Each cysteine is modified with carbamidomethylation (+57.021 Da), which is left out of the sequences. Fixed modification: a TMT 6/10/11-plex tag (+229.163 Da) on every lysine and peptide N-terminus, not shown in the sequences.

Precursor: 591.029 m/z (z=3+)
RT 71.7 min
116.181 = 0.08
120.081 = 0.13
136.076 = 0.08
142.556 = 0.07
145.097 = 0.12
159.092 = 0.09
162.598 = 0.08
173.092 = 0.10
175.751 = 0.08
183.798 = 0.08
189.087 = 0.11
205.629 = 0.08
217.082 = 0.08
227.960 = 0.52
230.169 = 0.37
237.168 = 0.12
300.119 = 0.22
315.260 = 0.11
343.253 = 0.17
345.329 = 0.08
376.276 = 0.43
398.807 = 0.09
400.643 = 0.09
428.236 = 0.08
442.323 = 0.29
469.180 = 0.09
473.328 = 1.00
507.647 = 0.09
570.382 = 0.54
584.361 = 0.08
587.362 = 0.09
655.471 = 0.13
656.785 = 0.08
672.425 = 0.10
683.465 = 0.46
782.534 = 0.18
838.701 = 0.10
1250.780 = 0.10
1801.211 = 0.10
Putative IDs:
* IVQLVSETAQPK	near certain, 99%
Elemental formula: C74[13C]8H141N17[15N]2O23
Bond coverage: 8 of 11
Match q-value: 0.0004
Protein: ATP-dependent RNA helicase abstrakt (abs, Q9V3C0)
Neutral mass: 1770.065 Da
Residues whose order the peaks leave open: S6-T8, A9-Q10
Matched peaks:
mz,ion
376.276,y1
473.328,y2
237.168,y2^2
672.425,y4
343.253,b1
442.323,b2
570.382,b3
683.465,b4
782.534,b5
584.361,y3-NH3
315.260,a1
655.471,a4
145.097,internal TA-CO
173.092,internal TA
189.087,internal SE-CO
217.082,internal SE
230.169,cleaved tag

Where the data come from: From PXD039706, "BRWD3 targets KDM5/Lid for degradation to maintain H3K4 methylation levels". Sampled organism(s): Drosophila melanogaster. The sample: material: embryos; time: 18-24 h after egg laying; extract: anti-HA immunoprecipitation; mixed conditions: BRWD3-HA IP and Oregon-R control IP, 3 replicates each. The proteins were cleaved with trypsin. MS2 spectra: HCD, acquired on Orbitrap Fusion.